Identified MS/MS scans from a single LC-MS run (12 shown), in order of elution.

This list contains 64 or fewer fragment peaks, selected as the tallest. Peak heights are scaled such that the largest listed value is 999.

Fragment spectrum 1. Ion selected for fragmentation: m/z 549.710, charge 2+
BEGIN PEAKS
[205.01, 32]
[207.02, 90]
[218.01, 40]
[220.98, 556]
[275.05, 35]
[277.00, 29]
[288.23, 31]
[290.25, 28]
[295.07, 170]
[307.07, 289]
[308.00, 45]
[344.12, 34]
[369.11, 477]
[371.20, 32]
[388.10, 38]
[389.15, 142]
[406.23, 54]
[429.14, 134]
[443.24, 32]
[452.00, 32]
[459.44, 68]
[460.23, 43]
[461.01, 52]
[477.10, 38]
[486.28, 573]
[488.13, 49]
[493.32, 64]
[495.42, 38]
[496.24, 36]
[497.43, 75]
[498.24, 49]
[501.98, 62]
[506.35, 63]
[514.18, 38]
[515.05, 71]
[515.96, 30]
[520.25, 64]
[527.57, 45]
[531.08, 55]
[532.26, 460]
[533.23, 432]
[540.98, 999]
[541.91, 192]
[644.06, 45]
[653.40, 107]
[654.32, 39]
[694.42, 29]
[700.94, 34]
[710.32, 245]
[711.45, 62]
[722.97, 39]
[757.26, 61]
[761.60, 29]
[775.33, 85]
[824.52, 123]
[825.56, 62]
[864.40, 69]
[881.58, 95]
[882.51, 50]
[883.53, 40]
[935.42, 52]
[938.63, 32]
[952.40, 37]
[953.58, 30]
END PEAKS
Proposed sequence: C[Carbamidomethyl]GGNGC[Carbamidomethyl]SVC[Carbamidomethyl]K
Estimated probability: 0.99
PTMs: carbamidomethylation on C1, carbamidomethylation on C6 and carbamidomethylation on C9
Intensity explained: 39%
Backbone bonds with an ion: 8 of 9
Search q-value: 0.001
Protein's organism: Bacillus subtilis
Fragment ions:
218.01	b2+
275.05	b3+
290.25	y2-NH3+
307.07	y2+
371.20	b4-H2O+
389.15	b4+
406.23	y3+
429.14	b5-NH3+
493.32	y4+
540.98	precursor-H2O++
653.40	y5+
654.32	y5+ iso1
710.32	y6+
711.45	y6+ iso1
775.33	b8-NH3+
824.52	y7+
825.56	y7+ iso1
864.40	y8-NH3+
881.58	y8+
882.51	y8+ iso1
935.42	b9-NH3+
952.40	b9+

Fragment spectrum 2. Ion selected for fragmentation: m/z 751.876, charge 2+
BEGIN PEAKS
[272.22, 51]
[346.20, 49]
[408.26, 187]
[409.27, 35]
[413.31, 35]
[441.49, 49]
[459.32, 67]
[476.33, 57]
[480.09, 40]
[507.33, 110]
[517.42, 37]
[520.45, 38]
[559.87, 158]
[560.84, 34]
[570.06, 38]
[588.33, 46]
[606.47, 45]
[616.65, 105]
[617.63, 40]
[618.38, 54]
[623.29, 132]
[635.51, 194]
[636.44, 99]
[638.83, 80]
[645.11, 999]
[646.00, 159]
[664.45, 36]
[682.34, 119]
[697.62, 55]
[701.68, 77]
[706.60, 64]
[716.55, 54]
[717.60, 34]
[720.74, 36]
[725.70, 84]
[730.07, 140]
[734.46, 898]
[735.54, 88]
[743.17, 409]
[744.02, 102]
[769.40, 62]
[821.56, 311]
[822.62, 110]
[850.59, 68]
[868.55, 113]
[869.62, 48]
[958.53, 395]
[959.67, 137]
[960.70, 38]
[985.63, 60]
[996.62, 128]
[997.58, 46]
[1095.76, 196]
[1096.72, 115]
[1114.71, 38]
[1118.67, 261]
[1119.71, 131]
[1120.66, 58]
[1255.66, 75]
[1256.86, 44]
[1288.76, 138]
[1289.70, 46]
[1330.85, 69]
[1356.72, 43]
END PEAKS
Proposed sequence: TIGLC[Carbamidomethyl]HSVQVC[Carbamidomethyl]TK
Estimated probability: 0.99
PTMs: carbamidomethylation on C5 and carbamidomethylation on C11
Intensity explained: 79%
Backbone bonds with an ion: 12 of 12
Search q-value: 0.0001
Protein's organism: Bacillus subtilis
Fragment ions:
272.22	b3+
408.26	y3+
409.27	y3+ iso1
480.09	y8++
507.33	y4+
517.42	a5+
559.87	y9++
616.65	y10++
618.38	y5-NH3+
635.51	y5+
636.44	y5+ iso1
645.11	y11++
664.45	b6-H2O+
682.34	b6+
701.68	y12++
716.55	y6-H2O+
734.46	y6+
735.54	y6+ iso1
743.17	precursor-H2O++
769.40	b7+
821.56	y7+
822.62	y7+ iso1
850.59	b8-H2O+
868.55	b8+
869.62	b8+ iso1
958.53	y8+
959.67	y8+ iso1
996.62	b9+
997.58	b9+ iso1
1095.76	b10+
1096.72	b10+ iso1
1118.67	y9+
1119.71	y9+ iso1
1255.66	b11+
1256.86	b11+ iso1
1288.76	y11+
1289.70	y11+ iso1
1356.72	b12+

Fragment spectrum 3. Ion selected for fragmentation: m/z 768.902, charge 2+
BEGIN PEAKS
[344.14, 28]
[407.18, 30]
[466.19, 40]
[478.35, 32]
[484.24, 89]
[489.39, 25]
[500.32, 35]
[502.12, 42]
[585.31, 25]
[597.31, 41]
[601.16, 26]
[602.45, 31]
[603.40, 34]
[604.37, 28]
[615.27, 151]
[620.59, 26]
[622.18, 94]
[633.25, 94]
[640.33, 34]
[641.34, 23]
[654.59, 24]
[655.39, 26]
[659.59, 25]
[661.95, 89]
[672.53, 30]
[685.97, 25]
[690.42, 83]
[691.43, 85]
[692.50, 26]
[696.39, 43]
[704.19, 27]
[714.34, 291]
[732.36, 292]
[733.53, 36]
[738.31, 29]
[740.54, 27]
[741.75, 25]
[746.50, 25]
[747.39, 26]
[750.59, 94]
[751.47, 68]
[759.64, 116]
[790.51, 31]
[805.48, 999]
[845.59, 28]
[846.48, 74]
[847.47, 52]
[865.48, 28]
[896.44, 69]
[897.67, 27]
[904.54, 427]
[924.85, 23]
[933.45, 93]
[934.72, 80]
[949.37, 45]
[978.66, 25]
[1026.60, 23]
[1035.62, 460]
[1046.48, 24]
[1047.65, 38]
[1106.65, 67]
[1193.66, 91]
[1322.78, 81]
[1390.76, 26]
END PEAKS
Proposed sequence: TIESAMVPTEAFLK
Estimated probability: 0.99
PTMs: none
Intensity explained: 69%
Backbone bonds with an ion: 9 of 13
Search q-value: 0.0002
Protein's organism: Bacillus subtilis
Fragment ions:
344.14	b3+
407.18	y3+
478.35	y4+
484.24	b5-H2O+
597.31	y11++
615.27	b6-H2O+
633.25	b6+
661.95	y12++
690.42	y6-H2O+
691.43	y6-NH3+
692.50	y6-NH3+ iso1
714.34	b7-H2O+
732.36	b7+
733.53	b7+ iso1
759.64	precursor-H2O++
805.48	y7+
904.54	y8+
1035.62	y9+
1106.65	y10+
1193.66	y11+
1322.78	y12+
1390.76	b13+

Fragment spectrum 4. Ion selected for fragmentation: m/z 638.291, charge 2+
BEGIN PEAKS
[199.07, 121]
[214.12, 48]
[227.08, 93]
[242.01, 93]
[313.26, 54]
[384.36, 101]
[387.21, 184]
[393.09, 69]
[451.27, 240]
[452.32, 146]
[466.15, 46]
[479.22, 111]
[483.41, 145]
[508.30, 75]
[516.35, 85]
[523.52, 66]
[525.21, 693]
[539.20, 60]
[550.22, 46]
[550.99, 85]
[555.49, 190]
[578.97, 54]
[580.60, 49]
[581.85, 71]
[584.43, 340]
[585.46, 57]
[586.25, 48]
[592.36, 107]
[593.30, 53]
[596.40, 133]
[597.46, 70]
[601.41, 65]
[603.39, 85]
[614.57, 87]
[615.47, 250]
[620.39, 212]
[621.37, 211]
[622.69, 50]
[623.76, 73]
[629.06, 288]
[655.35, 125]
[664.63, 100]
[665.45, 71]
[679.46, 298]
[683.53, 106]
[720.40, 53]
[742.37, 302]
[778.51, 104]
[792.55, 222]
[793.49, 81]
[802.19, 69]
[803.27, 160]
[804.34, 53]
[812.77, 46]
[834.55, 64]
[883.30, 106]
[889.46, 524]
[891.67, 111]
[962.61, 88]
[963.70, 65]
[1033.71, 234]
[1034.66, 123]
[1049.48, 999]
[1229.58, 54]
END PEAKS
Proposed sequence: LLC[Carbamidomethyl]FSFDMDK
Estimated probability: 0.99
PTMs: carbamidomethylation on C3
Intensity explained: 37%
Backbone bonds with an ion: 7 of 9
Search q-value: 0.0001
Protein's organism: Bacillus subtilis
Fragment ions:
387.21	b3+
393.09	y3+
508.30	y4+
516.35	b4-H2O+
525.21	y8++
581.85	y9++
603.39	b5-H2O+
621.37	b5+
655.35	y5+
742.37	y6+
889.46	y7+
1049.48	y8+

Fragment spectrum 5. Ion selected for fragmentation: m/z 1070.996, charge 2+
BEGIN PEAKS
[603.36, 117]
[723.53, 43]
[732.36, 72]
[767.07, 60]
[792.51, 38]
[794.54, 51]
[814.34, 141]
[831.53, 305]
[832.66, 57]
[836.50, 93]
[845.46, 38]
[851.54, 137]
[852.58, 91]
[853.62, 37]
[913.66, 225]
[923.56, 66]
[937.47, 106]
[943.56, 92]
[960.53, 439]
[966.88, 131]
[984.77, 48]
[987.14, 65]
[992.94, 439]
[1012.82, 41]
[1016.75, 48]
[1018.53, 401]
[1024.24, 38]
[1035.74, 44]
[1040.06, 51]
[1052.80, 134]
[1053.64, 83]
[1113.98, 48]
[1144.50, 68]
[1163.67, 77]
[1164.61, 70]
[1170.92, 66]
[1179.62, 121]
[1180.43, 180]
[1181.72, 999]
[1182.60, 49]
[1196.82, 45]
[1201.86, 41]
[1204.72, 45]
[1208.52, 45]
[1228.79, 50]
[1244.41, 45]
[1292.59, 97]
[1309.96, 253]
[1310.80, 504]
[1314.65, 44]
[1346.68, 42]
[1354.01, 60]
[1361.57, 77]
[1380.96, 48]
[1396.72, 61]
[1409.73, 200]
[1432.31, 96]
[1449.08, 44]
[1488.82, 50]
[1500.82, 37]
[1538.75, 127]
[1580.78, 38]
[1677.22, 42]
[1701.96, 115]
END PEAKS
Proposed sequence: DPLNYEVEPFTFQNQDGK
Estimated probability: 0.90
PTMs: none
Intensity explained: 50%
Backbone bonds with an ion: 8 of 17
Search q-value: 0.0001
Protein's organism: Bacillus subtilis
Fragment ions:
603.36	b5+
732.36	b6+
814.34	b7-NH3+
831.53	b7+
832.66	b7+ iso1
836.50	y7+
851.54	y14++
937.47	y8+
943.56	b8-NH3+
960.53	b8+
1163.67	y10-H2O+
1181.72	y10+
1182.60	y10+ iso1
1204.72	b10+
1292.59	y11-H2O+
1310.80	y11+
1409.73	y12+
1538.75	y13+
1580.78	b13+
1701.96	y14+

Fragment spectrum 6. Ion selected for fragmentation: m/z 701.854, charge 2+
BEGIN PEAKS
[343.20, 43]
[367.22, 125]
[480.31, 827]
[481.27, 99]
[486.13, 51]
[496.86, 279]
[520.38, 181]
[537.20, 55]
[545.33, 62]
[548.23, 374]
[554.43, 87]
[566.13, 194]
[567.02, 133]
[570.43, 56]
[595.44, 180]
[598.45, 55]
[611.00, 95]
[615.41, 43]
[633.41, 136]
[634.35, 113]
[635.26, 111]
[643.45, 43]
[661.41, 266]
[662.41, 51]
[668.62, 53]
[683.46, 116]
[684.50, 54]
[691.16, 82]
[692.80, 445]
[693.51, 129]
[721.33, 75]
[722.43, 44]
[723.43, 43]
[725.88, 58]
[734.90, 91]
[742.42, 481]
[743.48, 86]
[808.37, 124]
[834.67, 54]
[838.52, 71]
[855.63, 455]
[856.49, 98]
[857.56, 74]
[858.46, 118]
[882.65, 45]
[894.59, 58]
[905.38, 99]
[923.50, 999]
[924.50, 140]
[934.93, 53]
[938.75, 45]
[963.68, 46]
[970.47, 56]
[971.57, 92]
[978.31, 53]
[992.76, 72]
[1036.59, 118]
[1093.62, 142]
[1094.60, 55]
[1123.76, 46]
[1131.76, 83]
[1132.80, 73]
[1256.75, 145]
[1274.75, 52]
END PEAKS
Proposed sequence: [Gln->pyro-Glu]-QAIDHLFDLGYK
Estimated probability: 0.99
PTMs: cyclisation to pyroglutamate on the N-terminus
Intensity explained: 69%
Backbone bonds with an ion: 10 of 11
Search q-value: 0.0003
Protein's organism: Bacillus subtilis
Fragment ions:
367.22	y3+
480.31	y4+
481.27	y4+ iso1
496.86	y8++
520.38	a5+
548.23	b5+
554.43	y9++
595.44	y5+
611.00	y10++
633.41	a6+
643.45	b6-H2O+
661.41	b6+
662.41	b6+ iso1
692.80	precursor-H2O++
742.42	y6+
743.48	y6+ iso1
808.37	b7+
838.52	y7-NH3+
855.63	y7+
856.49	y7+ iso1
923.50	b8+
924.50	b8+ iso1
1036.59	b9+
1093.62	b10+
1094.60	b10+ iso1
1256.75	b11+
1274.75	y11-NH3+

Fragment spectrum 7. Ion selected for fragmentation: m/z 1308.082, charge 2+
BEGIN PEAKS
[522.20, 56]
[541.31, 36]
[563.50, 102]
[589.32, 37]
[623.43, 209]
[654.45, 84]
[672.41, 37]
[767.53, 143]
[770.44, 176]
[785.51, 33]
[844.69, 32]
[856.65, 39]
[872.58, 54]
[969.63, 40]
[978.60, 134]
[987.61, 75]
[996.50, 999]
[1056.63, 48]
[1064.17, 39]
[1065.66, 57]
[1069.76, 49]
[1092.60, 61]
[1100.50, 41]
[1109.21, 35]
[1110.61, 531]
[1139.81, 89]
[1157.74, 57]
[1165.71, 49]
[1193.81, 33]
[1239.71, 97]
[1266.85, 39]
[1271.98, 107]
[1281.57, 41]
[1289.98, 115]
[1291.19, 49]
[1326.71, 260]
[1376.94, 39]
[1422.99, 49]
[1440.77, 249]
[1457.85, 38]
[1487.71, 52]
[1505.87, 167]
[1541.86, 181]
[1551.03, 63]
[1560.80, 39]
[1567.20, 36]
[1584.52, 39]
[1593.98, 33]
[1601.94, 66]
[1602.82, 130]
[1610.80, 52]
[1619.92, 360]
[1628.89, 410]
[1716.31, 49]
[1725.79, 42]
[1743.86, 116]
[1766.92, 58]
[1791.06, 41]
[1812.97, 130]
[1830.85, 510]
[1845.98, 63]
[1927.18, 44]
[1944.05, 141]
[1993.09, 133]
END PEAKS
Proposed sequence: EGVLC[Carbamidomethyl]LLSDSTNSENPEFTMSER
Estimated probability: 0.99
PTMs: carbamidomethylation on C5
Intensity explained: 80%
Backbone bonds with an ion: 14 of 22
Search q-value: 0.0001
Protein's organism: Bacillus subtilis
Fragment ions:
541.31	b5-H2O+
623.43	y5+
654.45	b6-H2O+
672.41	b6+
767.53	b7-H2O+
770.44	y6+
785.51	b7+
844.69	a8+
872.58	b8+
969.63	b9-H2O+
978.60	y8-H2O+
987.61	b9+
996.50	y8+
1056.63	b10-H2O+
1092.60	y9-H2O+
1109.21	y19++
1110.61	y9+
1157.74	b11-H2O+
1165.71	y20++
1239.71	y10+
1326.71	y11+
1440.77	y12+
1505.87	b14+
1541.86	y13+
1601.94	b15-H2O+
1602.82	b15-NH3+
1610.80	y14-H2O+
1619.92	b15+
1628.89	y14+
1725.79	y15-H2O+
1743.86	y15+
1812.97	y16-H2O+
1830.85	y16+
1845.98	b17+
1944.05	y17+
1993.09	b18+

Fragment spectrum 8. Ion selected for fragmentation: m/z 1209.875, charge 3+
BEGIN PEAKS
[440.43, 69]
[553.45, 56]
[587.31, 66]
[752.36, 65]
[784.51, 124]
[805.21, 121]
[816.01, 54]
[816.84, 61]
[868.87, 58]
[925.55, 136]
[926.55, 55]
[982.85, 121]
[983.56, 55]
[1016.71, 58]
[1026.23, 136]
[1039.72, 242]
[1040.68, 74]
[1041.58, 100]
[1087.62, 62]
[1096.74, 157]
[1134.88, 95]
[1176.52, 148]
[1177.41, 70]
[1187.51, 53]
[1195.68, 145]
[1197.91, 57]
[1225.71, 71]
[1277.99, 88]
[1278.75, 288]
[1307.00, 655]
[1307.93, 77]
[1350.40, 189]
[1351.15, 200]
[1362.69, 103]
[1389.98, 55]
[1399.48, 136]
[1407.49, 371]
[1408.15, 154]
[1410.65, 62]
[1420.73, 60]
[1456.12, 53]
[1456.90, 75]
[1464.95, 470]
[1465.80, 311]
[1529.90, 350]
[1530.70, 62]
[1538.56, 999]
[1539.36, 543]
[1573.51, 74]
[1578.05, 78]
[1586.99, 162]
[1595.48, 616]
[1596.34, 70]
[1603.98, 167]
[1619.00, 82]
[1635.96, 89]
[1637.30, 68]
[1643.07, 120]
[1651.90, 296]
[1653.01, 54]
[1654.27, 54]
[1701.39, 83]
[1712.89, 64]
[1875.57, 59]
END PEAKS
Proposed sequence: INVLLFDNSGFGC[Carbamidomethyl]INNLQMDHGSGSYYC[Carbamidomethyl]EFR
Estimated probability: 0.90
PTMs: carbamidomethylation on C13 and carbamidomethylation on C28
Intensity explained: 42%
Backbone bonds with an ion: 15 of 30
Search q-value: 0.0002
Protein's organism: Bacillus subtilis
Fragment ions:
440.43	b4+
553.45	b5+
784.51	y19+++
805.21	y13++
868.87	y14++
925.55	y15++
982.85	y16++
1016.71	b9+
1039.72	y17++
1195.68	y20-H2O++
1225.71	y10+
1277.99	y21++
1307.00	y22++
1350.40	y23++
1362.69	y11+
1407.49	y24++
1420.73	b13-NH3+
1464.95	y25++
1538.56	y26++

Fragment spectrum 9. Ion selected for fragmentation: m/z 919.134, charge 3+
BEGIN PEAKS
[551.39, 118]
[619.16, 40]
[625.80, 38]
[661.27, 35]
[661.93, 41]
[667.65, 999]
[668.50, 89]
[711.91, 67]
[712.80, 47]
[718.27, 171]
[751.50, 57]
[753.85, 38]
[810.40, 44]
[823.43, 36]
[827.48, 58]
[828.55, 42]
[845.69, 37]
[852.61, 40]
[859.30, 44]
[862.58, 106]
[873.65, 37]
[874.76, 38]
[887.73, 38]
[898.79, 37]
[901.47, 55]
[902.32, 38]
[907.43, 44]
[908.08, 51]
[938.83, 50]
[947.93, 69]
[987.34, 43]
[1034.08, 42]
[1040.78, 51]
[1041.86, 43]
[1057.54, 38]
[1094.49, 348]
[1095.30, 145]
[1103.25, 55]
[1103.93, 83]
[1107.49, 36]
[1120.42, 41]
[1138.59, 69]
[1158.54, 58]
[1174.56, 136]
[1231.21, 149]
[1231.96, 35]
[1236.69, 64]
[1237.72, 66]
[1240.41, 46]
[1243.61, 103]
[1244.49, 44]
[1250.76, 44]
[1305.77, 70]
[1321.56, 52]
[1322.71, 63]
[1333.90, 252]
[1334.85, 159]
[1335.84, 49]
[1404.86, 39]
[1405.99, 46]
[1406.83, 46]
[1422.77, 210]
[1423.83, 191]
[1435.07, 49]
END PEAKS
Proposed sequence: YNLC[Carbamidomethyl]PDVQFLATPPVDGAFVQYIK
Estimated probability: 0.90
PTMs: carbamidomethylation on C4
Intensity explained: 52%
Backbone bonds with an ion: 6 of 23
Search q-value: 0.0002
Protein's organism: Bacillus subtilis
Fragment ions:
551.39	y4+ or b4+
667.65	y12++
718.27	y13++
862.58	b7+
1040.78	y9+
1041.86	y9+ iso1
1094.49	b20-H2O++ or y20-H2O++
1174.56	y21-H2O++ or y21-NH3++
1236.69	y11+
1250.76	b10+
1333.90	y12+
1334.85	y12+ iso1
1422.77	b12+
1423.83	b12+ iso1

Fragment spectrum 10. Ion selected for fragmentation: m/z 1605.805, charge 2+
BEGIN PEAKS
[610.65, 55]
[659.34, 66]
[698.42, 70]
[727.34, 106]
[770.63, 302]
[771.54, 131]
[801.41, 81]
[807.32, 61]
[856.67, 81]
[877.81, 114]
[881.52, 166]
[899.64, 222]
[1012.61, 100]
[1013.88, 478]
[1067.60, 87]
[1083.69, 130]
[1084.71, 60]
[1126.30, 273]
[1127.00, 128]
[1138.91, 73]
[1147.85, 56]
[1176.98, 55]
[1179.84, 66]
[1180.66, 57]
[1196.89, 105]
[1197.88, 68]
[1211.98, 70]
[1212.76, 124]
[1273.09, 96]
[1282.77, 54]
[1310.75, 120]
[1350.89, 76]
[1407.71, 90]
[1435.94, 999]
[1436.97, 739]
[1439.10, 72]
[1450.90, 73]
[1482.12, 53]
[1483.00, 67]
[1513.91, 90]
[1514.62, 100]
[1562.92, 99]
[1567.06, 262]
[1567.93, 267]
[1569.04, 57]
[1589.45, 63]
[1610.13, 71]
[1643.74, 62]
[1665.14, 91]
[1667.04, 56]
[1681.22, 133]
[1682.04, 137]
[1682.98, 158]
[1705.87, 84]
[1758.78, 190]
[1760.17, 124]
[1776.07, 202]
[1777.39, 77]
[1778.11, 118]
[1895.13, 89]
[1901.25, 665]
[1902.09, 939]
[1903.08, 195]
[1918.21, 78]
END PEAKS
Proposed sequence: TYIVSQFEDAGVGYNMPAAAILEGPLDIQK
Estimated probability: 0.90
PTMs: none
Intensity explained: 58%
Backbone bonds with an ion: 9 of 29
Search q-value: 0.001
Protein's organism: Bacillus subtilis
Fragment ions:
770.63	y7+
771.54	y7+ iso1
899.64	y8+
1012.61	y9+
1083.69	b9+
1084.71	b9+ iso1
1179.84	y11-NH3+
1180.66	y11-NH3+ iso1
1196.89	y11+
1197.88	y11+ iso1
1282.77	a12+
1310.75	b12+
1350.89	b13-NH3+
1435.94	y14+
1436.97	y14+ iso1
1513.91	b14-NH3+
1567.06	y15+
1567.93	y15+ iso1
1681.22	y16+
1682.04	y16+ iso1
1776.07	b16+
1901.25	y18+
1902.09	y18+ iso1

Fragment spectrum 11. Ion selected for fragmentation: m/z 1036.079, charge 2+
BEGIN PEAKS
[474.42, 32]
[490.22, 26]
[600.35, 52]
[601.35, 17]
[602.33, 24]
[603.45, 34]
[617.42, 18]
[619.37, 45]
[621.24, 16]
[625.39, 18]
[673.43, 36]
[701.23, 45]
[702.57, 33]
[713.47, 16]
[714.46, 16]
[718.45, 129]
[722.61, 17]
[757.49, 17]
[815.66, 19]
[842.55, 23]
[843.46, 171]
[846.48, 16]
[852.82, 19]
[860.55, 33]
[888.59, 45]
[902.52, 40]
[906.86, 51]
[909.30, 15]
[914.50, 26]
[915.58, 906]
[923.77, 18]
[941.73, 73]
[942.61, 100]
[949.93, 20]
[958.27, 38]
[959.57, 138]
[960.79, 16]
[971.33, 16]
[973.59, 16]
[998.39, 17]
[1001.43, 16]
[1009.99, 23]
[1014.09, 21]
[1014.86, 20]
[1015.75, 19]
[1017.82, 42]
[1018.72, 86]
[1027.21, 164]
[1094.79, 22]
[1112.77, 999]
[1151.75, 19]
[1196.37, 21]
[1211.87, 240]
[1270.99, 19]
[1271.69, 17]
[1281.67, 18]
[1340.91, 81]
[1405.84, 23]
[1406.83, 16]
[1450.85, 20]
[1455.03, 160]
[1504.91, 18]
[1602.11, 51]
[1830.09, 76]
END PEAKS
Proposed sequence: QLPMFNEVPLSIVETLLK
Estimated probability: 0.99
PTMs: none
Intensity explained: 75%
Backbone bonds with an ion: 11 of 17
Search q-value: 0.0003
Protein's organism: Bacillus subtilis
Fragment ions:
474.42	y4+
600.35	b5-NH3+
601.35	b5-NH3+ iso1
603.45	y5+
617.42	b5+
702.57	y6+
713.47	b6-H2O+
714.46	b6-NH3+
815.66	y7+
842.55	b7-H2O+
843.46	b7-NH3+
860.55	b7+
902.52	y8+
915.58	y16++
942.61	b8-NH3+
959.57	b8+
1027.21	precursor-H2O++
1094.79	y10-H2O+
1112.77	y10+
1211.87	y11+
1340.91	y12+
1450.85	b13-H2O+
1455.03	y13+
1602.11	y14+
1830.09	y16+

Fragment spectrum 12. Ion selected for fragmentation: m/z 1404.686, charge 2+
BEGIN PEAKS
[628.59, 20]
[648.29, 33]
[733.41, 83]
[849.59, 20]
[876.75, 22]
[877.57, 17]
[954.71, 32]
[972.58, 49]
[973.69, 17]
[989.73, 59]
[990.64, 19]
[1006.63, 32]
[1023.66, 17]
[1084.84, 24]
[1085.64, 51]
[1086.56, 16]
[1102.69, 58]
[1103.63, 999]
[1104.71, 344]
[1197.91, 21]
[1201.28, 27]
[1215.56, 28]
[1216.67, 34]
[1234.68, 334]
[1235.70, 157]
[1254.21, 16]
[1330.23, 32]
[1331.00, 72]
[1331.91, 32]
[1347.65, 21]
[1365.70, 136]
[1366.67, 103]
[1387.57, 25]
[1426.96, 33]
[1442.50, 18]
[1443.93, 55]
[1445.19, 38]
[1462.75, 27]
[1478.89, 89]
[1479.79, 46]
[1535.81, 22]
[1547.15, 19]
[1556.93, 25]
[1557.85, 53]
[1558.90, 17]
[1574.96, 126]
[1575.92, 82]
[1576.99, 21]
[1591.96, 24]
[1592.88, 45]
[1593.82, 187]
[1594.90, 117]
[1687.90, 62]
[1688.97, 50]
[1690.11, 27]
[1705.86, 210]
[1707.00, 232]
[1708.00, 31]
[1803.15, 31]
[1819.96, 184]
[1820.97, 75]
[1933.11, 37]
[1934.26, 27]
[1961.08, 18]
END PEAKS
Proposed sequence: GLEANYDLILLDLMMPGTDGIEVC[Carbamidomethyl]R
Estimated probability: 0.99
PTMs: carbamidomethylation on C24
Intensity explained: 79%
Backbone bonds with an ion: 11 of 24
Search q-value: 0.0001
Protein's organism: Bacillus subtilis
Fragment ions:
648.29	b6+
733.41	y6+
972.58	b9-NH3+
973.69	b9-NH3+ iso1
989.73	b9+
990.64	b9+ iso1
1006.63	y9+
1102.69	b10+
1103.63	y10+
1104.71	y10+ iso1
1197.91	b11-H2O+
1216.67	y11-H2O+
1234.68	y11+
1235.70	y11+ iso1
1347.65	y12-H2O+
1365.70	y12+
1366.67	y12+ iso1
1426.96	b13-NH3+
1443.93	b13+
1478.89	y13+
1479.79	y13+ iso1
1556.93	b14-H2O+
1557.85	b14-NH3+
1558.90	b14-NH3+ iso1
1574.96	b14+
1575.92	b14+ iso1
1593.82	y14+
1594.90	y14+ iso1
1687.90	b15-H2O+
1705.86	b15+
1803.15	b16+
1819.96	y16+
1820.97	y16+ iso1
1961.08	b18+

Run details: The sample comes from Bacillus subtilis subsp. subtilis str. 168. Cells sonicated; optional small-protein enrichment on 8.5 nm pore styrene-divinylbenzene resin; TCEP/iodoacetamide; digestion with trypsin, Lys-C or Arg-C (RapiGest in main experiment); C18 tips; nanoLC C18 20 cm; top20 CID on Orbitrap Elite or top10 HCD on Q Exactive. Protein digestion was performed with trypsin. Fragmentation technique: CID. Fragment masses are of low resolution, good to about 0.5 m/z.